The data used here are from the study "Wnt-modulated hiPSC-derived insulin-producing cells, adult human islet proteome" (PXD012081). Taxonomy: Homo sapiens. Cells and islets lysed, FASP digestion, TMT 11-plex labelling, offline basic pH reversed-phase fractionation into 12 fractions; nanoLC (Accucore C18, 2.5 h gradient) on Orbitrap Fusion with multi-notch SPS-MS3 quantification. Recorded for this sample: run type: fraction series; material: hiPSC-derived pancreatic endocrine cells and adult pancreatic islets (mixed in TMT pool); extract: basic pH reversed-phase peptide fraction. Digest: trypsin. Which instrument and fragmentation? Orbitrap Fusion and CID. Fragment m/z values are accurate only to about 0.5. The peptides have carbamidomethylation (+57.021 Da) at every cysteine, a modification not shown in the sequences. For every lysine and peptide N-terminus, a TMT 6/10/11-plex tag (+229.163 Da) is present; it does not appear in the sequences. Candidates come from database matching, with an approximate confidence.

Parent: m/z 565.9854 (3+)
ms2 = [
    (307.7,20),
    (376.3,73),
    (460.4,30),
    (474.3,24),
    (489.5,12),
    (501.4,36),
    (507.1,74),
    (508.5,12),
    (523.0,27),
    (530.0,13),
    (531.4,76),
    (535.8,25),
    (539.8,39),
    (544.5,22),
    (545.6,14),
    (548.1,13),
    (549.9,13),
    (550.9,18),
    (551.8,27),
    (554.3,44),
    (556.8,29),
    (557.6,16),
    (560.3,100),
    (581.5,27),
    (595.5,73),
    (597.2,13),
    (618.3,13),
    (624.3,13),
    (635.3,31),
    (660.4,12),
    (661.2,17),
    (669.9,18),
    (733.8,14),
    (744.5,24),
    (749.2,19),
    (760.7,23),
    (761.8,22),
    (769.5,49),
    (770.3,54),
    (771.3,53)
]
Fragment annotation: y1 +K at 376.3, y2 +M at 507.1, y3 +Q at 635.3, y4 +N at 749.2, b3^2+ +RVE at 307.7, b5^2+ +FW at 474.3, b6^2+ +N at 531.4, b7^2+ +Q at 595.5, b8^2+ +M at 661.2, y3-17 at 618.3, b3-17 or y7-18^2+ at 597.2, precursor-18^3+ at 560.3
Ranking: {"RVEFWNQMK": 0.99}
Error: +0.7 ppm | Explained intensity: 43% | Bond coverage: 5 of 8 | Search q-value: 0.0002 | Source protein: Transmembrane protein 101 (TMEM101, Q96IK0) | Residues: 230-238 | Neutral mass: 1694.934 Da